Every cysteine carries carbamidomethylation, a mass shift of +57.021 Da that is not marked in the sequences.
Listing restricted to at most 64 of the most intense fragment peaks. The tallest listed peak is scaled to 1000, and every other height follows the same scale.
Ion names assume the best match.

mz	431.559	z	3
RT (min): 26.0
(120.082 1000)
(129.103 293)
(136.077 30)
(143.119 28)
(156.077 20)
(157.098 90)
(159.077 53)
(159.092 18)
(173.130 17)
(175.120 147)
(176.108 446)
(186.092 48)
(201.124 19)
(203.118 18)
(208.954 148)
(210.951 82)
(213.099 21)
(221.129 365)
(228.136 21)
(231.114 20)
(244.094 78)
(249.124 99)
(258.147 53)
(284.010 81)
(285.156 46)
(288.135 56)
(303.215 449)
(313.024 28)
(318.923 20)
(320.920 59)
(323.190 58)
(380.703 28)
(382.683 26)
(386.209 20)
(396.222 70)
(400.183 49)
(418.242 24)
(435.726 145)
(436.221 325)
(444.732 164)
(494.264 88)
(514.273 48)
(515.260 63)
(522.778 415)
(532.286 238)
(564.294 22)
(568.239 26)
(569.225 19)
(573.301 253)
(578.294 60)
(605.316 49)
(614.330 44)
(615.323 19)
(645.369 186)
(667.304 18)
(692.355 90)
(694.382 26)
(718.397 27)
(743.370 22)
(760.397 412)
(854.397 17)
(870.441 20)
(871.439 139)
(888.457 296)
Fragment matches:
F immonium: 120.082
internal GV-CO: 129.103
internal GV: 157.098
internal TG: 159.077
y1: 175.120
a2: 221.129
internal VQ: 228.136
b2-H2O: 231.114
internal QD: 244.094
b2: 249.124
internal TGV: 258.147
internal GVQ: 285.156
b3-H2O: 288.135
y2: 303.215
y5++: 323.190
y6++: 380.703
internal GVQD: 400.183
y3: 418.242
y7-H2O++: 435.726
y7-NH3++: 436.221
y7++: 444.732
y8++: 494.264
y4-H2O: 514.273
b5-H2O: 515.260
y9++: 522.778
y4: 532.286
y10-H2O++: 564.294
y10++: 573.301
y5: 645.369
b7-H2O: 743.370
y6: 760.397
y7-H2O: 870.441
y7: 888.457
Interpretation: FTGVQDINDKR - confident, 99%
Modifications: none
Elemental formula: C55H89N17O19
Theoretical neutral mass: 1291.6521 Da
Bond coverage: 10 of 10
Measured neutral mass: 1291.655 Da

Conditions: Sample source (organism): Homo sapiens. For these spectra the fragmentation method was HCD.